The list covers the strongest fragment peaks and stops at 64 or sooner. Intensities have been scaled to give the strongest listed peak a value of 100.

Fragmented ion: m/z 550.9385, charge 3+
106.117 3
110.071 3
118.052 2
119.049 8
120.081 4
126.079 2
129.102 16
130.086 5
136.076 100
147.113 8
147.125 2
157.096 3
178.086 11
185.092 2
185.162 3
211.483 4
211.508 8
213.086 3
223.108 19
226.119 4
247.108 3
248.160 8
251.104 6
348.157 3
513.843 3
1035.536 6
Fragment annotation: 147.113: y1 | 248.160: y2 | 1035.536: y9 | 251.104: b2 | 129.102: y1-H2O | 130.086: y1-NH3 | 223.108: a2 | 226.119: internal PQ | 136.076: immonium Y
Assignment: YSYTTPQKGDYVTK [0.90]
Calculated mass: 1649.7937 Da
From protein: Hypothetical membrane associated protein (H16_B2395, Q0JYJ7)
Position in protein: 55-68

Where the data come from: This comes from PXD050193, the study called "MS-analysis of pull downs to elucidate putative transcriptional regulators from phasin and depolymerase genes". Organism(s): Cupriavidus necator H16. Recorded for this sample: strain: Re2058/pCB113 (derived from H16); material: promoter pull-down eluate from crude protein extract; medium: mineral salts medium with canola oil and urea; treatment: promoter DNA pull-down. Digest: trypsin. Instrument: Q Exactive HF. Note that fragments of known charge are reported as if singly charged.